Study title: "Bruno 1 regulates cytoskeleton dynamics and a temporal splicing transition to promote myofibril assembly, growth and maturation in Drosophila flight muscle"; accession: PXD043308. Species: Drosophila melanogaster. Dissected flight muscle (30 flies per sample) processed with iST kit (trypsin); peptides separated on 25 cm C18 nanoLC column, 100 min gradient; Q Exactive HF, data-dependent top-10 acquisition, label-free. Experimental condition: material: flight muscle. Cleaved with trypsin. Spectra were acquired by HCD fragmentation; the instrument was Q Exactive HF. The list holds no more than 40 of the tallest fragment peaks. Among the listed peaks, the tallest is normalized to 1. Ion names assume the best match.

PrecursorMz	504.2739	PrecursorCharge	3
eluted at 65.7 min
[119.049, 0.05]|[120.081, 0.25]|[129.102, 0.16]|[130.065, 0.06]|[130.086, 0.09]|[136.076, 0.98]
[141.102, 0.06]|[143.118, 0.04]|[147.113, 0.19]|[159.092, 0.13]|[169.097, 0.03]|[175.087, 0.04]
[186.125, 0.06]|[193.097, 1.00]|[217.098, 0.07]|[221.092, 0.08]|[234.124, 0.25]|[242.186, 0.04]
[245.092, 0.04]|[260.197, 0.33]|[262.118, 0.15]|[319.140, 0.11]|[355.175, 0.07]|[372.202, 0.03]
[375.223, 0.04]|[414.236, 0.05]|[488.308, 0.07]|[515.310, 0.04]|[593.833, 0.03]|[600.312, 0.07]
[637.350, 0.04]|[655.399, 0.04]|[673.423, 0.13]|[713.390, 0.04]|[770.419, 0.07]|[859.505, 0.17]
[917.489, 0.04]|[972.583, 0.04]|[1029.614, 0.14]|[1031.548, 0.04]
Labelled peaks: 193.097 a2, 136.076 Imm-Y, 260.197 y2, 120.081 Imm-F, 234.124 internal-NF-CO, 147.113 y1, 859.505 y6, 129.102 y1-H2O, 262.118 internal-NF, 1029.614 y8, 673.423 y5, 159.092 Imm-W, 319.140 internal-NFG, 130.086 y1-NH3, 221.092 b2, 488.308 y4, 600.312 internal-WK(cam)LD, 414.236 internal-K(cam)LD, 375.223 y3, 972.583 y7, 637.350 y10-NH3 2+, 242.186 y2-H2O, 515.310 y8 2+, 372.202 internal-WK(cam)
ID: GYNFGLWK(cam)LDLK
Confidence: very likely
Alternatives: nothing close
Elemental formula: C73H107N17O18
Calculated monoisotopic mass: 1509.7980 Da
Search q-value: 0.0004
Organism: Drosophila melanogaster
Measured neutral mass: 1509.800 Da
Residues the ladder does not order: G1-Y2, N3-F4